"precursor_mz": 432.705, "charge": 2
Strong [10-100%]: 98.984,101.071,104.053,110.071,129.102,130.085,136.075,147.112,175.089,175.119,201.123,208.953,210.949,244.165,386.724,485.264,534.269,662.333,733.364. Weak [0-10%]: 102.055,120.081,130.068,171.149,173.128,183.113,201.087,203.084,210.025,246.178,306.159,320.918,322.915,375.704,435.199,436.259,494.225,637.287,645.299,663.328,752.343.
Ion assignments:
  175.12 y1
  306.16 y2
  435.20 y3
  534.27 y4
  662.33 y5
  733.36 y6
  203.08 b2
  645.30 y5-NH3
  175.09 a2
  101.07 imm. Q
  102.06 imm. E
  104.05 imm. M
Sequence: MAQVEMR
Certainty: almost certain, 98%
Alternative assignments: none close
Chemical formula: C34H61N11O11S2 | Monoisotopic mass: 863.3993 Da | Intensity explained: 26% | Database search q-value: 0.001 | Residues the ladder does not order: none

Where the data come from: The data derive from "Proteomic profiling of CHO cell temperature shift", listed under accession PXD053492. Sample source (organism): Cricetulus griseus. Recorded for this sample: strain: CHO-K1 (monoclonal antibody producing); material: cells; medium: SFM-II; treatment: temperature shift to 31 °C. Cleaved with trypsin. The mass spectrometer used was Orbitrap Eclipse, with HCD as the fragmentation method.